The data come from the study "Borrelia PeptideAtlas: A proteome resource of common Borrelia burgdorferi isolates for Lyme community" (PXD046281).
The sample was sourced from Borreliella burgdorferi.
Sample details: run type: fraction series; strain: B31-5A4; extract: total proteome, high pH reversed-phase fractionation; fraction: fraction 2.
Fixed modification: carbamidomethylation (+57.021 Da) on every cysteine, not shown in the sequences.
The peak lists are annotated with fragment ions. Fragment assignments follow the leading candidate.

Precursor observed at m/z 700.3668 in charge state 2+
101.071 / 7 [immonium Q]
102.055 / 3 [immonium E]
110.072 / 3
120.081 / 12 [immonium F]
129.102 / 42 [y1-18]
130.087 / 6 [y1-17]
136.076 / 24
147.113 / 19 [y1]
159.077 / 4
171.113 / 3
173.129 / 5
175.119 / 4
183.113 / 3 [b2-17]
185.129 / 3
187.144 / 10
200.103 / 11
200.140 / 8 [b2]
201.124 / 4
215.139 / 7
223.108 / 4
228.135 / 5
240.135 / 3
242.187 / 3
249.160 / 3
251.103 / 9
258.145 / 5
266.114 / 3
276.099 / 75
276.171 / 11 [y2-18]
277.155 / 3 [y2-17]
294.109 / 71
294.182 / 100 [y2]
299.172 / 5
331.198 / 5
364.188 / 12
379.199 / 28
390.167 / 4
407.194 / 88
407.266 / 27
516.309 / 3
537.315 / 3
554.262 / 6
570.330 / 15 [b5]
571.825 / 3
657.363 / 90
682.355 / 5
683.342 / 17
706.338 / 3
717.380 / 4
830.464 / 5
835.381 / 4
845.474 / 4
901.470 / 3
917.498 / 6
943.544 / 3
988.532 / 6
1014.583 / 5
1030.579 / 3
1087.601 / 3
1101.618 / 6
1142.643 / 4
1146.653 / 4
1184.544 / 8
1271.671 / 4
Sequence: KALQES(+79.97)QLKFK
ID confidence: 0.98
PTMs: phosphorylation on S6 | Formula: C60H103N16O20P | Share of listed intensity explained: 27% | Backbone bonds with an ion: 4 of 10 | Measured neutral mass: 1398.719 Da